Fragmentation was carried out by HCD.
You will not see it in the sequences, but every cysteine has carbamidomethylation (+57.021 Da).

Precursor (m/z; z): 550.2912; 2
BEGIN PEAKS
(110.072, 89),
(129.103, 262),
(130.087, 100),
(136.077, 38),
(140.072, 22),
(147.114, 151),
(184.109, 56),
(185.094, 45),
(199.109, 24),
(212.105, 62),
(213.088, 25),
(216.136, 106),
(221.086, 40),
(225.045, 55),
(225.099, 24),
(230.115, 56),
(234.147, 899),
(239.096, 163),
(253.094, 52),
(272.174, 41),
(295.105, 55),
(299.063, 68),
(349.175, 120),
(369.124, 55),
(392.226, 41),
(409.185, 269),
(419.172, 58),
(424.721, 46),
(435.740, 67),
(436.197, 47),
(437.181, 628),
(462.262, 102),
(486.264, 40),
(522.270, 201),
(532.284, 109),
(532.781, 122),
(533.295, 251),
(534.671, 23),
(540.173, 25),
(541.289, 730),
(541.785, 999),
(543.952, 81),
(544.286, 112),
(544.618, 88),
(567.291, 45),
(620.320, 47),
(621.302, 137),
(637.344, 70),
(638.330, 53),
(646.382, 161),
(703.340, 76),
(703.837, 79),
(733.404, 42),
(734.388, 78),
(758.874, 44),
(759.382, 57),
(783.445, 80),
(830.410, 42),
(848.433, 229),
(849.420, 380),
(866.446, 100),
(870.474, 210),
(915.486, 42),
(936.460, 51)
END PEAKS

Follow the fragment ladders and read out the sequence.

The precursor's neutral mass is 1098.568 Da, given m/z 550.2912 and charge 2+.

y ladder from the C-terminus, baseline water + proton = 19.018:
y1 147.114: +128.096 = K
y2 234.147: +87.033 = S
y3 349.175: +115.028 = D
y4 462.262: +113.087 = L/I
y5 533.295: +71.033 = A
y6 646.382: +113.087 = L/I
y7 783.445: +137.063 = H
y8 870.474: +87.029 = S
From the last y ion to the whole peptide (MH+): 229.10 = a gap that fits Q + T (order open)

b series, read from the N-terminus, beginning at a proton (1.007):
b2 230.115: +229.108 = a gap that fits Q + T (order open)
b 567.291: +337.176 = a gap (residues unknown)
b 638.330: +71.039 = A
b 866.446: +228.116 = a gap that fits D + L/I, or E + V (order open)
The gap from the last b ion to the whole peptide (MH+, less water) is 215.12, which corresponds to a gap that fits K + S (order open)

These steps get as far as [gap 229.108]SHLALDSK, leaving the gaps open. Mass does not tell L from I, so L stands for either.

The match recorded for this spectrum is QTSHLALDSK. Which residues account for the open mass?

229.108 Da is QT, whose residues add up to 229.106.
Peptide mass: 1098.567 Da (calculated).

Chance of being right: 99%
What each peak is:
110.072 → H immonium
129.103 → y1-H2O
130.087 → y1-NH3
147.114 → y1
212.105 → b2-H2O
213.088 → b2-NH3
216.136 → y2-H2O
225.099 → int SH
230.115 → b2
234.147 → y2
349.175 → y3
392.226 → y7 2+
424.721 → b8-H2O 2+
435.740 → y8 2+
436.197 → b4-H2O
437.181 → b4-NH3
462.262 → y4
486.264 → y9 2+
533.295 → y5
541.289 → precursor-H2O 2+
541.785 → precursor-NH3 2+
567.291 → b5
620.320 → b6-H2O
621.302 → b6-NH3
638.330 → b6
646.382 → y6
733.404 → b7-H2O
734.388 → b7-NH3
783.445 → y7
848.433 → b8-H2O
849.420 → b8-NH3
866.446 → b8
870.474 → y8